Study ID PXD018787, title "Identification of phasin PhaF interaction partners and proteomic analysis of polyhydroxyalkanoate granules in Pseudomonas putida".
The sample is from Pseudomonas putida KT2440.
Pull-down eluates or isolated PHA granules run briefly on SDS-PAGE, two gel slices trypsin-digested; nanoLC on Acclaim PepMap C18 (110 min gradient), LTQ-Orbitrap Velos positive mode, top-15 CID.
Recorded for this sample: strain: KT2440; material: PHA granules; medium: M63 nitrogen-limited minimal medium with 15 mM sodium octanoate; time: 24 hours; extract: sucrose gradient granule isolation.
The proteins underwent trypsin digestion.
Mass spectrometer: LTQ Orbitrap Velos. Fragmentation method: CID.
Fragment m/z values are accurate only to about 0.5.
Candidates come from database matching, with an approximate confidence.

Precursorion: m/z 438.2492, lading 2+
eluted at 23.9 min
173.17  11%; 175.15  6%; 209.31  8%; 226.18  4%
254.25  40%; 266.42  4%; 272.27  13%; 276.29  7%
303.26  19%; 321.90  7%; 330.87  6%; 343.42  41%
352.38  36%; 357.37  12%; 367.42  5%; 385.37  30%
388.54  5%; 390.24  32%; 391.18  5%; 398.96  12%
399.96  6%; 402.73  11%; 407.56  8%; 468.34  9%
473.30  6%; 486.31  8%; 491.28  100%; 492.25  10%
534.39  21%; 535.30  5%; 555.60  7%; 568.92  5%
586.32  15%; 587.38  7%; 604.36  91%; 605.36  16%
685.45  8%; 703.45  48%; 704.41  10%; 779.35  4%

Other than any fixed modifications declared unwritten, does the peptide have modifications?
None.

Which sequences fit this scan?
  ATVLTNTR, probability 99%

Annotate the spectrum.
- 173.17: b2
- 175.15: y1
- 254.25: b3-H2O
- 272.27: b3
- 276.29: y2
- 343.42: y6-H2O 2+
- 352.38: y6 2+
- 385.37: b4
- 390.24: y3
- 391.18: y3 isotope
- 402.73: y7 2+
- 468.34: b5-H2O
- 473.30: y4-H2O
- 486.31: b5
- 491.28: y4
- 492.25: y4 isotope
- 586.32: y5-H2O
- 604.36: y5
- 605.36: y5 isotope
- 685.45: y6-H2O
- 703.45: y6
- 704.41: y6 isotope

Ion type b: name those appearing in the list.
b2, b3, b4 and b5.

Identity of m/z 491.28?
m/z 491.28 corresponds to y4, i.e. the last 4 residues (TNTR), charge 1+.

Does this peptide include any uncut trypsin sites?
No missed cleavages.